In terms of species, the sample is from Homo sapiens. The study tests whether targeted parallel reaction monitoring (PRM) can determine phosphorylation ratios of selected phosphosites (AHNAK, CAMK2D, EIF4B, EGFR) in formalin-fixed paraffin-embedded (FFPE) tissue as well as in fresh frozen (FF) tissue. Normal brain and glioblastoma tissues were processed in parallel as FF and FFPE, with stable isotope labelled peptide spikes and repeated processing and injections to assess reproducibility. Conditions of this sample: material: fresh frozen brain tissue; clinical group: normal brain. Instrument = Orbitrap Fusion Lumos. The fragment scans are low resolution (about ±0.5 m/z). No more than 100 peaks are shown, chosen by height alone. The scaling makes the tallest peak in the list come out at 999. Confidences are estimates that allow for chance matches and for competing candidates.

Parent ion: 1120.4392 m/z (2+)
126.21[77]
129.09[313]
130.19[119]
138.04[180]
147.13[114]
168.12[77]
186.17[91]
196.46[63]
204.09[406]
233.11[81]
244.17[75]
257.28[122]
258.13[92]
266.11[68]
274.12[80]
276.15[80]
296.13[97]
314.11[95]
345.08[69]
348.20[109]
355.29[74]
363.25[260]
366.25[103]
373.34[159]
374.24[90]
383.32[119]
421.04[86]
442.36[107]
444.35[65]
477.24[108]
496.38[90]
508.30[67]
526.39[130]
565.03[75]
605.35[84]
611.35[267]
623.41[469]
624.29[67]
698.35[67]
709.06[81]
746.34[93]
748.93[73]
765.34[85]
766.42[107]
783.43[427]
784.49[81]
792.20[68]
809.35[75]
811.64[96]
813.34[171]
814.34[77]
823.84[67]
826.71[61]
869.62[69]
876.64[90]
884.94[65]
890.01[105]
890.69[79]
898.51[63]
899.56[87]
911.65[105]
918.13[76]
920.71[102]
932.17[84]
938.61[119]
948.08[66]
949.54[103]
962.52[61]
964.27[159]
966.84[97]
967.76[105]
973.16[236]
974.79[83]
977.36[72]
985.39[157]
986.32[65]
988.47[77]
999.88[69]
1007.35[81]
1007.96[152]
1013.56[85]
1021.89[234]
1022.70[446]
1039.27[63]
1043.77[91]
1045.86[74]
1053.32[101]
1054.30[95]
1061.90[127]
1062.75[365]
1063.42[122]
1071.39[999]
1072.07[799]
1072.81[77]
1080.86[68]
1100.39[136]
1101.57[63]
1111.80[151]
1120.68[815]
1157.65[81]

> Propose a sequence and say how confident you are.
KKGS(ph)LDSDNDDSDC(cam)PYSEK (confidence 85%); else KKGSLDS(ph)DNDDSDC(cam)PYSEK (confidence 10%)
These differ only in where the modification sits.

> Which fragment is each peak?
y1-H2O: 129.09
y1: 147.13
b2: 257.28
y2: 276.15
y3: 363.25
b4-H3PO4: 383.32
b5-H3PO4: 496.38
y4-H2O: 508.30
y4: 526.39
y5-H2O: 605.35
b6-H3PO4: 611.35
y5: 623.41
y5 M+1: 624.29
b7-H3PO4: 698.35
y6-NH3 or y13^2: 766.42
y6: 783.43
y6 M+1: 784.49
y14^2: 823.84
y7: 898.51
y8: 985.39
y8 M+1: 986.32
p-H3PO4^2: 1071.39
y9: 1100.39
y9 M+1: 1101.57
p-H2O^2: 1111.80
b11-H3PO4: 1157.65